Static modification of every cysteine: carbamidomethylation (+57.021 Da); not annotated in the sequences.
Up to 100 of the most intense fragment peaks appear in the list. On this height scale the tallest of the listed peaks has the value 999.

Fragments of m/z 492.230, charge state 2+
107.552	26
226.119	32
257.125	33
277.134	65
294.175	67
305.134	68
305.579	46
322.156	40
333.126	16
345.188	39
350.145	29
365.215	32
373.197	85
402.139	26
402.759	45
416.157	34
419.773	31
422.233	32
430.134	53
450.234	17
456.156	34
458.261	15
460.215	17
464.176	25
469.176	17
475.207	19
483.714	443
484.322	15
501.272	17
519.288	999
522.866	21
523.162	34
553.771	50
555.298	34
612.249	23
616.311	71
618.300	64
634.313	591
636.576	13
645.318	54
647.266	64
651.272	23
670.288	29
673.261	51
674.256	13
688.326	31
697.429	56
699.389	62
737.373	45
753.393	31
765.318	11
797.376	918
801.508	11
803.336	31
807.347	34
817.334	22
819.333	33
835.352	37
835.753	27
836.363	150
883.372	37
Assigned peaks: 519.288 = y5, 797.376 = y7, 634.313 = y6, 483.714 = parent-NH3++, 294.175 = y2, 819.333 = b7-H2O, 365.215 = y3, 422.233 = y4, 350.145 = b2
Putative peptide: WYDPGAFK
Assignment confidence: 99%
Mods: none | Elemental formula: C49H62N10O12 | Theoretical neutral mass: 982.4549 Da | Intensity explained: 62% | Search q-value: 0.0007 | Protein match: Amino acid permease/ SLC12A domain-containing protein (PDIGIT_LOCUS15159, A0A9W4XSH6) | Protein's organism: Periconia digitata | Measured neutral mass: 982.445 Da | Peptide ends: one end was not made by the enzyme

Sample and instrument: The sample derives from Periconia digitata. Recorded for this sample: strain: Y3 (CNCM I-4278); material: mycelium. Enzymatic digestion was performed using trypsin. The peptides were measured on timsTOF Pro.